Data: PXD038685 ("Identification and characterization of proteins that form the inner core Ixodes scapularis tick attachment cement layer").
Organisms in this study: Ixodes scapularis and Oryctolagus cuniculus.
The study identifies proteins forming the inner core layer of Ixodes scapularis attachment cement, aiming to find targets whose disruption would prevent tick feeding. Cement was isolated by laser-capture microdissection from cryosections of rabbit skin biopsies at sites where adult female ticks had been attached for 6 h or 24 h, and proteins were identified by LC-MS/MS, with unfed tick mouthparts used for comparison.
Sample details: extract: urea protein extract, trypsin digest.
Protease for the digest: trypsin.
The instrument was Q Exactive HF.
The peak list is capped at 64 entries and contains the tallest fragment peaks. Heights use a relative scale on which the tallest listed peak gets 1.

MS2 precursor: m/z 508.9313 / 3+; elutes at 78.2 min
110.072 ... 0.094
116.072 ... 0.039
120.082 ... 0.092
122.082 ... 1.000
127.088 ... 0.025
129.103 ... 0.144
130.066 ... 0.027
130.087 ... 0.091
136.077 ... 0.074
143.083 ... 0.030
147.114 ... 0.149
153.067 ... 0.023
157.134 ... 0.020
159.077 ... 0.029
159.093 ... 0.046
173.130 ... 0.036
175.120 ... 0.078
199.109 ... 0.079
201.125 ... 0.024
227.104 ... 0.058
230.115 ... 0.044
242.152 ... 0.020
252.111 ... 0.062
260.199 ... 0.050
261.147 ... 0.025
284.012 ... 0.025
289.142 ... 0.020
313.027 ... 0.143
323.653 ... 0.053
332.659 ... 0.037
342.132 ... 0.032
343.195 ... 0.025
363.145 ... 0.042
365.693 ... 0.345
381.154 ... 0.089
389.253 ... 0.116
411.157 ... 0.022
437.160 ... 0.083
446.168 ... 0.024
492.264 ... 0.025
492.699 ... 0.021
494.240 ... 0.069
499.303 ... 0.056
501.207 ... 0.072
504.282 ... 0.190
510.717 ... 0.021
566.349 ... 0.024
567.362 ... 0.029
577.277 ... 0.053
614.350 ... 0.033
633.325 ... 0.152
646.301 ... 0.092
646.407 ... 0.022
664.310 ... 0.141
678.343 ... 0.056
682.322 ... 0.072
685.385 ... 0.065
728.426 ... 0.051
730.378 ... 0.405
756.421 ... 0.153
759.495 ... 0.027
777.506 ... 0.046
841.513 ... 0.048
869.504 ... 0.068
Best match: HNELTSLPEDLTR (prob. 0.99)
Mods: none; Chemical formula: C64H105N19O24; Calculated monoisotopic mass: 1523.7580 Da; Intensity explained: 37%; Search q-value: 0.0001; Neutral mass: 1523.772 Da; Order not fixed by the main ion series: H1-N2, T5-S6, L11-T12
Explained peaks: 730.378 [y6], 365.693 [y6^2], 504.282 [y4], 633.325 [y5], 664.310 [b6-H2O], 389.253 [y3], 110.072 [immonium H], 381.154 [b3], 175.120 [y1], 682.322 [b6], 494.240 [b4], 252.111 [b2], 577.277 [b5-H2O], 363.145 [b3-H2O], 332.659 [b6-H2O^2], 342.132 [int(PED)], 289.142 [b5-H2O^2]